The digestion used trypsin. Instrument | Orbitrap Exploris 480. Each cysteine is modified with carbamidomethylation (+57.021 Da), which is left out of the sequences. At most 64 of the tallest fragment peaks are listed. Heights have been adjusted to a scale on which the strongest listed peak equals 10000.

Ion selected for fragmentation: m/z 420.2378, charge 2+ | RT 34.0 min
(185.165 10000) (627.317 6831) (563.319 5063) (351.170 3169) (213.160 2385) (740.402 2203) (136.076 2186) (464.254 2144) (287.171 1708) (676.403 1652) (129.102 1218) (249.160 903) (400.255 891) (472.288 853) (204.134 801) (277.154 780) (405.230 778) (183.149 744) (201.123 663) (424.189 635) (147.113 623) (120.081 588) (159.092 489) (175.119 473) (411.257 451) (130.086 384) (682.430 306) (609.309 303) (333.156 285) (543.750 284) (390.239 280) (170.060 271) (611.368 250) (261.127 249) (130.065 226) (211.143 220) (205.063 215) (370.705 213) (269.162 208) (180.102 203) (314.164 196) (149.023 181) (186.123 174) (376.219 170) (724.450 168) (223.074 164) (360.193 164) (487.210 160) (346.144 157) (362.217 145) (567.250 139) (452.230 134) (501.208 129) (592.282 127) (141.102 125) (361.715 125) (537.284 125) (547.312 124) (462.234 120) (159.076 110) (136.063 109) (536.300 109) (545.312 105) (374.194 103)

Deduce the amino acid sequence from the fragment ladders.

A precursor at m/z 420.2378 with charge 2+ means a neutral mass of 838.461 Da.

Here is the y series, read from the C-terminus and starting from water plus a proton (19.018):
y1 147.113: +128.095 = K
y2 204.134: +57.021 = G
y3 351.170: +147.036 = M(+15.99)
y4 464.254: +113.084 = L/I
y5 627.317: +163.063 = Y
y6 740.402: +113.085 = L/I
Interval from the last y ion to the full peptide (MH+): 99.07 = V

We match the spectrum to VLYLM(+15.99)GK, calculated mass 838.462 Da. Telling L from I takes more than these masses.

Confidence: 0.99
Matched peaks:
- 185.165: a2+
- 627.317: y5+
- 563.319: y5-CH4SO+
- 351.170: y3+
- 213.160: b2+
- 740.402: y6+
- 136.076: imm. Y
- 464.254: y4+
- 287.171: y3-CH4SO+
- 676.403: y6-CH4SO+
- 129.102: y1-H2O+
- 249.160: internal LY-CO
- 400.255: y4-CH4SO+
- 204.134: y2+
- 277.154: internal LY
- 424.189: internal YLM(+15.99)
- 147.113: y1+
- 130.086: y1-NH3+
- 333.156: y3-H2O+
- 390.239: internal LYL
- 261.127: internal LM(+15.99)
- 205.063: internal M(+15.99)G
- 370.705: y6++
- 314.164: y5++
- 186.123: y2-H2O+